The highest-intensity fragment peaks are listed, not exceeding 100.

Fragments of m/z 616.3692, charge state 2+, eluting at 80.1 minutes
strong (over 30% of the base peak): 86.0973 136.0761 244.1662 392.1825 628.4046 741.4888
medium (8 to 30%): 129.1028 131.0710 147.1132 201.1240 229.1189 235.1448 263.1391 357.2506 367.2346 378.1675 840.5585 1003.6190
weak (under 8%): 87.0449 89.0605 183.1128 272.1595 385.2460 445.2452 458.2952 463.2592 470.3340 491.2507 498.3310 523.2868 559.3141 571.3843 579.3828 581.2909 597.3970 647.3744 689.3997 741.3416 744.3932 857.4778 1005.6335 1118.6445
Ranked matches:
1. LDYVLGLTLPK 0.99
Modified residues: none
Chemical formula: C59H98N12O16
Theoretical neutral mass: 1230.7224 Da
Backbone bonds with an ion: 10 of 10
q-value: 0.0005
From protein: 40S ribosomal protein S9, putative (PF3D7_0520000, Q8I3R0)
Protein's organism: Plasmodium falciparum
Assigned peaks:
  86.0973 immonium L/I
  129.1028 y1-H2O
  136.0761 immonium Y
  147.1132 y1
  201.1240 a2
  229.1189 b2
  235.1448 int. YV-CO
  244.1662 y2
  263.1391 int. YV
  272.1595 int. GLT
  357.2506 y3
  378.1675 int. DYV
  385.2460 int. LGLT
  392.1825 b3
  458.2952 y4
  463.2592 a4
  491.2507 b4
  571.3843 y5
  628.4046 y6
  741.4888 y7
  840.5585 y8
  857.4778 b8-H2O
  1003.6190 y9
  1118.6445 y10

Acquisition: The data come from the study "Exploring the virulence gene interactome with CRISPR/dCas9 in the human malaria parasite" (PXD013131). Sample: Plasmodium falciparum 3D7. The digesting enzyme was trypsin. Spectra were recorded on Q Exactive HF-X using HCD fragmentation.